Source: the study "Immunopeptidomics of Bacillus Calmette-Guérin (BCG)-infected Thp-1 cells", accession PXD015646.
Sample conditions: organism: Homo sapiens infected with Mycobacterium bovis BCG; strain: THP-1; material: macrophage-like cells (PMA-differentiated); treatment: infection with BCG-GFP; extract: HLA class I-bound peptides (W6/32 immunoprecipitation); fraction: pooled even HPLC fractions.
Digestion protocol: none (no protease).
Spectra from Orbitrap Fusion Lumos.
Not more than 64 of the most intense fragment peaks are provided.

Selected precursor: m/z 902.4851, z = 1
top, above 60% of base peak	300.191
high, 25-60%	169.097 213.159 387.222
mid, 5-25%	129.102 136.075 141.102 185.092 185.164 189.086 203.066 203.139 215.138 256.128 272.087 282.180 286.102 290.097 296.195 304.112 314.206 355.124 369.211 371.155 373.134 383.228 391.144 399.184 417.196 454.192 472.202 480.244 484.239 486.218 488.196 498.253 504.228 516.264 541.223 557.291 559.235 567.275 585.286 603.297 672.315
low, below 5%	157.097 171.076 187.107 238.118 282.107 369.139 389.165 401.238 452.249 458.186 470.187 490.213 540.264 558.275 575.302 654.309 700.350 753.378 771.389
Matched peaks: internal-PA-28 141.102, internal-SP-28 157.097, internal-PA 169.097, internal-TS-18 171.076, internal-SP 185.092, a(2) 185.164, internal-TS 189.086, internal-SD 203.066, y(2) 203.139, b(2) 213.159, internal-LT 215.138, internal-SPA-18 238.118, internal-SPA 256.128, internal-SDS-18 272.087, y(3)-18 282.180, internal-TSD-18 286.102, internal-SDS 290.097, y(3) 300.191, internal-TSD 304.112, b(3) 314.206, y(4)-18 369.211, internal-DSPA 371.155, b(4)-18 383.228, y(4) 387.222, internal-TSDS 391.144, b(4) 401.238, internal-LTSD 417.196, y(5)-18 484.239, b(5)-18 498.253, b(5) 516.264, a(6) 575.302, b(6)-18 585.286, b(6) 603.297, y(7)-18 672.315, b(7) 700.350, b(8)-18 753.378, b(8) 771.389
Sequence: VLTSDSPAL
P(correct): 99%
Modifications: none; Elemental formula: C39H67N9O15; Precursor error: +2.4 ppm; Intensity explained: 75%; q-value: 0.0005; Source protein: Transmembrane glycoprotein NMB (GPNMB, Q14956); Position in protein: 81-89; Measured neutral mass: 901.478 Da; Order taken from the database: V1-L2